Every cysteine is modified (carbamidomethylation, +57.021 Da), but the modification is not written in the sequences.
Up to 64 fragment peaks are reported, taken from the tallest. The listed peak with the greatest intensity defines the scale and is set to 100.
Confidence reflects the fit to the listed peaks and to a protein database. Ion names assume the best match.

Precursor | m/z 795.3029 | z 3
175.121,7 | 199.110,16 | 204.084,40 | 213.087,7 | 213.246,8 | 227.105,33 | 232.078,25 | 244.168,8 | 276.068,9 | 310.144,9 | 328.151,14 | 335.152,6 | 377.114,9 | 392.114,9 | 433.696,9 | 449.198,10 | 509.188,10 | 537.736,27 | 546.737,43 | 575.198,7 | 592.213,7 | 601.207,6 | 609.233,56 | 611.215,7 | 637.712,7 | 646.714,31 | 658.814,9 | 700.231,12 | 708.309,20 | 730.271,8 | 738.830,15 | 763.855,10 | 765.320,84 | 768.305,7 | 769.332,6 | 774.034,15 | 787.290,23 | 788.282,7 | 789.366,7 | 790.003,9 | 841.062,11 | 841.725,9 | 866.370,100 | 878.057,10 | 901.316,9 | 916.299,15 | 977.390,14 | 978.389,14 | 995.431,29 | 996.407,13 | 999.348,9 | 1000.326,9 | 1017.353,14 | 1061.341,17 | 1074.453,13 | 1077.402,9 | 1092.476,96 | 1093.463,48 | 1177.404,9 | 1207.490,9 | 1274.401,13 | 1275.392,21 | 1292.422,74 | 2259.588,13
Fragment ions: 175.121 y1+ | 199.110 int. PE-CO | 204.084 a2+ | 213.087 int. DP | 227.105 int. PE | 232.078 b2+ | 276.068 int. CD | 310.144 int. PET-H2O | 328.151 int. PET | 335.152 y2+ | 377.114 int. TCD | 392.114 b3+ | 433.696 y7++ | 449.198 y3+ | 509.188 b9++ | 537.736 y9-H2O++ | 546.737 y9++ | 592.213 y4-NH3+ | 609.233 y4+ | 637.712 b11-H2O++ | 646.714 b11++ | 700.231 b6+ | 708.309 y5+ | 765.320 y6+ | 866.370 y7+ | 916.299 b8+ | 977.390 y8-H2O+ | 978.389 y8-NH3+ | 995.431 y8+ | 999.348 b9-H2O+ | 1000.326 b9-NH3+ | 1017.353 b9+ | 1074.453 y9-H2O+ | 1092.476 y9+ | 1177.404 b10+ | 1207.490 y10+ | 1274.401 b11-H2O+ | 1275.392 b11-NH3+ | 1292.422 b11+
Peptide: CACNGHSETCDPETGVCNCR - 0.99
Modifications: only the fixed ones | Monoisotopic mass: 2382.8504 Da | Bonds covered: 15 of 19 | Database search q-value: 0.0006 | From protein: Laminin subunit gamma-1 (LAMC1, P11047) | Location: 724-743 | Peptide ends: one end was not made by the enzyme

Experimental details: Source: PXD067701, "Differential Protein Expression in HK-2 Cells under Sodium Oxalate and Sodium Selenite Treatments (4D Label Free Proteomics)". The analysed material came from Homo sapiens. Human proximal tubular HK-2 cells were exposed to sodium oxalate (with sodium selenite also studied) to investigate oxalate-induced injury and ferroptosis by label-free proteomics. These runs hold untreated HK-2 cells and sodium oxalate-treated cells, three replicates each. Conditions of this sample: strain: HK-2; material: cells; treatment: sodium oxalate. The enzyme used for digestion was trypsin. Recorded with HCD fragmentation (instrument: Q Exactive).